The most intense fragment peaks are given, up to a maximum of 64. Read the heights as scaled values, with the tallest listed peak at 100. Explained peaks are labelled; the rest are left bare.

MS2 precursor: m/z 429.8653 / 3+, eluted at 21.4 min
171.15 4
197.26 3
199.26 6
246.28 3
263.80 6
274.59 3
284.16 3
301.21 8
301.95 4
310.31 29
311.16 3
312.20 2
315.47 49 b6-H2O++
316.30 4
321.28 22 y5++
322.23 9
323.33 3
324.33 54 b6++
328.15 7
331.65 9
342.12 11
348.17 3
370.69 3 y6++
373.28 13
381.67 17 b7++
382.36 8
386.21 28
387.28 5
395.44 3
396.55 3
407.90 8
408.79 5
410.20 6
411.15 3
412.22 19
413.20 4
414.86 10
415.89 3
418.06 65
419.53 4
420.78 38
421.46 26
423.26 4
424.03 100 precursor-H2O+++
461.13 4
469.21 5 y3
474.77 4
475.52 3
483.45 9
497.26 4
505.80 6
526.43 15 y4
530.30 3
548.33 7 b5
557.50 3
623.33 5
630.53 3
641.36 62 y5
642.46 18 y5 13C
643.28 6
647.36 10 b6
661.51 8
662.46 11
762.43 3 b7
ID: KGQM(ox)SVDGFM(ox)R
Probability: 0.99
Elemental formula: C52H86N16O18S2
Precursor error: -0.5 ppm
Matched intensity: 45%
Observed mass: 1286.574 Da
Residues the ladder does not order: K1-S5, F9-R11

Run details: Species sampled: Mus musculus. Recorded for this sample: strain: C57BL/6; material: brain cortex. Digested with trypsin. Fragmentation: CID; instrument: Orbitrap Fusion Lumos. Fragment masses are of low resolution, good to about 0.5 m/z.